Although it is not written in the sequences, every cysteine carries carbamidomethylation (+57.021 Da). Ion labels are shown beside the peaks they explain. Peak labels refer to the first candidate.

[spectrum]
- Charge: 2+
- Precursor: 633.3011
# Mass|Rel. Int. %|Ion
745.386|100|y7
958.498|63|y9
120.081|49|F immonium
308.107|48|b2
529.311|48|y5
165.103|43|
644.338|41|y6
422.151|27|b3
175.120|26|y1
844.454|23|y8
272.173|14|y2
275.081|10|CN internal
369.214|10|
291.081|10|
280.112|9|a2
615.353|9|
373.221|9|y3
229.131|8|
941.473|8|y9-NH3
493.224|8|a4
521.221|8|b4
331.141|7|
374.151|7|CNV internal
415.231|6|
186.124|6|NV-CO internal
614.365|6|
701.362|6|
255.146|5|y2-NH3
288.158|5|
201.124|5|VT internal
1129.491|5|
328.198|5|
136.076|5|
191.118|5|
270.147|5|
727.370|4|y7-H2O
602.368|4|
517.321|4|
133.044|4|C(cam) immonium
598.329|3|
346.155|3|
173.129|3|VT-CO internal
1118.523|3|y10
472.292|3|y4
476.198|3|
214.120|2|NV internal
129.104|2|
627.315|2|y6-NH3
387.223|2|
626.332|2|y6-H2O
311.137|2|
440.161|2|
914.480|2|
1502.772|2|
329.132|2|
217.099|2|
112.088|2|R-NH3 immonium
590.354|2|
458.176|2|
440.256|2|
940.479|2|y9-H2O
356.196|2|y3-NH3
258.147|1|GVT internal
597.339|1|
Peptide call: FCNVTN(deam)GVTPR
ID confidence: 99%
Other candidates: none in contention
PTMs: deamidation on N6
Precursor mass error: +0.5 ppm
Measured neutral mass: 1264.588 Da

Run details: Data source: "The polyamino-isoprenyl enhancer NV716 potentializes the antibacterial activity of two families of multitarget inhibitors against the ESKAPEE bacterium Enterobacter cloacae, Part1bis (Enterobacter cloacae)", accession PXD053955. The sample was taken from Enterobacter cloacae. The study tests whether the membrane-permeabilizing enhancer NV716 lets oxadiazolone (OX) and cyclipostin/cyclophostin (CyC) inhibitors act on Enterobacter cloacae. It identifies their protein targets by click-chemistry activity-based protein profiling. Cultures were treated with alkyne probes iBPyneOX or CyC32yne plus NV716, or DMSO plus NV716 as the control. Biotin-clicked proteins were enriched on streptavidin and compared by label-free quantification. Recorded for this sample: strain: ATCC 23355; material: cell lysate; extract: streptavidin enrichment of click-labelled proteins. The peptides come from proteins digested with trypsin. Recorded on Q Exactive Plus. Charge deconvolution was applied to those fragments whose charge was readable.